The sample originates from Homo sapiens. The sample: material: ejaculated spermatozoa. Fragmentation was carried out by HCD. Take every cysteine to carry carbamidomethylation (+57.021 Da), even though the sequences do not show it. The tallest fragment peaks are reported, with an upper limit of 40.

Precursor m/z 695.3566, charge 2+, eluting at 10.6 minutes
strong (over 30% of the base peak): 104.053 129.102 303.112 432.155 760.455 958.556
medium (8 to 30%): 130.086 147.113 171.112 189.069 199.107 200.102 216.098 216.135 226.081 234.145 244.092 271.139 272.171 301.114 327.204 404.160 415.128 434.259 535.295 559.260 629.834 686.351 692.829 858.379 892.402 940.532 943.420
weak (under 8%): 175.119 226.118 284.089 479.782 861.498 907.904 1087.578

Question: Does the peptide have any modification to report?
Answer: Negative.

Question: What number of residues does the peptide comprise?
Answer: It contains 13 residues.

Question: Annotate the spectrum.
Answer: 147.113 (y1), 234.145 (y2), 434.259 (y4), 760.455 (y7), 861.498 (y8), 958.556 (y9), 479.782 (y9(2+)), 629.834 (y12(2+)), 189.069 (b2), 303.112 (b3), 432.155 (b4), 129.102 (y1-H2O), 130.086 (y1-NH3), 216.135 (y2-H2O), 535.295 (y10-H2O(2+)), 415.128 (b4-NH3), 404.160 (a4), 686.351 (precursor-H2O(2+)), 171.112 (PT-CO internal), 199.107 (PT internal), 216.098 (NE-CO internal), 226.081 (NE-H2O internal), 244.092 (NE internal), 301.114 (GNE internal), 327.204 (PTK internal), 104.053 (imm(M))

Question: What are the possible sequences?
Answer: MGNEPTPTKSLSK (confident)

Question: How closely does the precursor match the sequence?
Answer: The calculated m/z is 695.3558, so the error is +1.2 ppm.

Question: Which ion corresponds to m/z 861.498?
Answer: m/z 861.498 is assigned as y8, that is, the last 8 residues (TPTKSLSK), charge 1+.

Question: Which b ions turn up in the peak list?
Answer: b2, b3 and b4.